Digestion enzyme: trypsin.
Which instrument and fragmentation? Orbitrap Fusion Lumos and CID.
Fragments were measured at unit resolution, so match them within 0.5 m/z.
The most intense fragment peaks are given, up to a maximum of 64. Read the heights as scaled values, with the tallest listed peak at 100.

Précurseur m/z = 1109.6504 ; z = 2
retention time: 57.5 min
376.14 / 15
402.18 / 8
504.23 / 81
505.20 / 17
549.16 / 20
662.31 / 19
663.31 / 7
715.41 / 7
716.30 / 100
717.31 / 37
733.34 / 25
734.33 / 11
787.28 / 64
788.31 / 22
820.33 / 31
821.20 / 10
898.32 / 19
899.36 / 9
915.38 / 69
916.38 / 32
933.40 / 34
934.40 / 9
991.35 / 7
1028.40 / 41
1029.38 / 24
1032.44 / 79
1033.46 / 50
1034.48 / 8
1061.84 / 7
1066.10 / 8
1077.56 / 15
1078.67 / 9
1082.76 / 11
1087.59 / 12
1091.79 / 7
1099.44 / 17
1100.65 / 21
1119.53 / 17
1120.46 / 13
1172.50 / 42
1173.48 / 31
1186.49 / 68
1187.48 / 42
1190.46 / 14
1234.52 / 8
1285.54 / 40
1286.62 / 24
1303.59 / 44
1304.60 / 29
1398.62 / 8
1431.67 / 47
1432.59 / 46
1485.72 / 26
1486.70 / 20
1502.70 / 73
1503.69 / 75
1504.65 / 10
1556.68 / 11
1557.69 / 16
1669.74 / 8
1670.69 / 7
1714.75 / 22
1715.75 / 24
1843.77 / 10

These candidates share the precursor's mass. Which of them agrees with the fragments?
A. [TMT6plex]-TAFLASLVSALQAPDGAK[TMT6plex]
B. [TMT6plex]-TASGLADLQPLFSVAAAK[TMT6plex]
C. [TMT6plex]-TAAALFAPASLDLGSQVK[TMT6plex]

A = [TMT6plex]-TAFLASLVSALQAPDGAK[TMT6plex]. Matched b and y ions per candidate: 26 for A, 2 for B and 2 for C.

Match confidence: 99%
Ions assigned: 376.14: y1; 402.18: b2; 504.23: y3; 505.20: y3 isotope; 549.16: b3; 662.31: b4; 663.31: b4 isotope; 715.41: b5-H2O; 716.30: y5; 717.31: y5 isotope; 733.34: b5; 734.33: b5 isotope; 787.28: y6; 788.31: y6 isotope; 820.33: b6; 821.20: b6 isotope; 898.32: y7-NH3; 899.36: y7-NH3 isotope; 915.38: y7; 916.38: y7 isotope; 933.40: b7; 934.40: b7 isotope; 1028.40: y8; 1029.38: y8 isotope; 1032.44: b8; 1033.46: b8 isotope; 1099.44: y9; 1100.65: prec-H2O++; 1119.53: b9; 1120.46: b9 isotope; 1172.50: b10-H2O; 1173.48: b10-H2O isotope; 1186.49: y10; 1187.48: y10 isotope; 1190.46: b10; 1285.54: y11; 1286.62: y11 isotope; 1303.59: b11; 1304.60: b11 isotope; 1398.62: y12; 1431.67: b12; 1432.59: b12 isotope; 1485.72: y13; 1486.70: y13 isotope; 1502.70: b13; 1503.69: b13 isotope; 1556.68: y14; 1669.74: y15; 1670.69: y15 isotope; 1714.75: b15; 1715.75: b15 isotope